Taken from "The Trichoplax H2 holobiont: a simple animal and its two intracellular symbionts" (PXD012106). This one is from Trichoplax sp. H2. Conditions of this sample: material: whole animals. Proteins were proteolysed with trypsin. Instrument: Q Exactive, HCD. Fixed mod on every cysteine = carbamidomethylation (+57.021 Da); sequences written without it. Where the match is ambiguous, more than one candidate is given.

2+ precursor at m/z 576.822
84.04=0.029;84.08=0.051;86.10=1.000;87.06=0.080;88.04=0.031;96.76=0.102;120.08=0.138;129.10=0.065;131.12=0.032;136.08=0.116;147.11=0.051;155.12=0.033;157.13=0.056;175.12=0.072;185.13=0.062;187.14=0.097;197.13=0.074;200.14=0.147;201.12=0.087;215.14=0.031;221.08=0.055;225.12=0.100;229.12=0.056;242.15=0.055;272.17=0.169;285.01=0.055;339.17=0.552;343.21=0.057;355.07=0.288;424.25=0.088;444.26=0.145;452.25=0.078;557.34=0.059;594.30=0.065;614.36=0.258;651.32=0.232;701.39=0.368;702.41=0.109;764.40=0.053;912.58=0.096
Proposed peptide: [Gln->pyro-Glu]-QLNLSGITAPR [99%]
Mods: cyclisation to pyroglutamate on the N-terminus
Elemental formula: C50H85N15O16
Calculated monoisotopic mass: 1151.6299 Da
Intensity explained: 63%
Bonds covered: 9 of 10
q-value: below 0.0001
From protein: Staphylococcal nuclease domain-containing protein 1 (TRIADDRAFT_49990, B3RRQ5)
Position in protein: 36-46
Measured neutral mass: 1151.629 Da
Order taken from the database: Q1-L2
Assigned peaks:
86.10 immonium L/I
339.17 b3
701.39 y7
614.36 y6
272.17 y2
444.26 y4
225.12 b2
187.14 internal IT-CO
424.25 a4
201.12 internal LS
87.06 immonium N
452.25 b4
197.13 a2
175.12 y1
557.34 y5
343.21 y3
215.14 internal IT
84.04 a1